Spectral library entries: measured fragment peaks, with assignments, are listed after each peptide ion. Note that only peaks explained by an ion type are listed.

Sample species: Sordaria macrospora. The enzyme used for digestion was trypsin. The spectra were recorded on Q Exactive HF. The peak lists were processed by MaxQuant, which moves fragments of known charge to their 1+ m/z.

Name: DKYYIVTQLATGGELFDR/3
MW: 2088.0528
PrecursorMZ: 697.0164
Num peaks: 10
175.119 48 y1
437.214 35 y3
550.303 40 y4
683.337 30 b5
736.367 33 y6
782.399 39 b6
793.387 52 y7
891.463 45 b16-H2O^2+
894.432 100 y8
965.468 44 y9
Match confidence: high, 90%

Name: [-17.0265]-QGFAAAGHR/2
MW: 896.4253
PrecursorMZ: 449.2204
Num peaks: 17
84.045 14 a1
110.072 34 imm. H
120.081 89 imm. F
143.082 11 internal AA
158.093 11 y1-NH3
175.120 59 y1
220.621 12 y4^2+
288.135 30 a3
291.659 9 y6^2+
316.130 60 b3
359.173 25 a4
369.200 50 y3
387.167 56 b4
440.237 100 y4
458.203 12 b5
511.275 93 y5
582.315 19 y6
Match confidence: very high, 99%

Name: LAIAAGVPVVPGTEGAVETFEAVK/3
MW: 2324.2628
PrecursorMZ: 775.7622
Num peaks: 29
169.134 13 internal VP-CO
185.129 9 b2
197.129 27 internal VP
238.119 7 internal PGT-H2O
256.129 8 internal PGT
256.166 9 internal AIA
296.197 17 internal VPV
298.211 8 b3
299.172 6 internal AAGV
317.219 7 y3
327.203 11 internal AIAA
385.172 11 internal PGTE
446.263 6 y4
497.305 11 b6
513.231 6 internal PGTEGA
568.382 11 a7
593.325 6 y5
596.379 26 b7
694.377 13 y6
792.496 8 b9
823.421 27 y7
922.487 20 y8
993.518 8 y9
1050.548 27 y10
1179.585 9 y11
1337.657 9 y13
1416.705 35 y14-H2O
1434.713 100 y14
1533.789 8 y15
Match confidence: very high, 99%

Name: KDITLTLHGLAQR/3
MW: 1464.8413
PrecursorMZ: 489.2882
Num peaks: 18
110.072 47 imm. H
143.118 32 internal GL-CO
171.113 11 internal GL
175.119 43 y1
187.145 12 internal IT-CO
201.124 27 internal DI-CO
215.139 16 internal IT
229.119 14 internal DI
374.215 11 y3
544.321 80 y5
571.348 17 b5
672.403 23 b6
681.380 100 y6
794.463 13 y7
895.511 33 y8
1008.594 16 y9
1109.646 27 y10
1337.761 17 y12
Match confidence: very high, 99%

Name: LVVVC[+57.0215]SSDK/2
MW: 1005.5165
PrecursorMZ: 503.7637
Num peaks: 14
72.082 45 imm. V
84.081 11 imm. K-NH3
86.097 98 imm. L/I
129.103 21 y1-H2O
147.113 13 y1
171.150 17 internal VV-CO
185.165 100 a2
199.144 9 internal VV
213.160 50 b2
436.205 14 y4
596.235 31 y5
695.303 29 y6
794.373 65 y7
893.441 9 y8
Match confidence: very high, 99%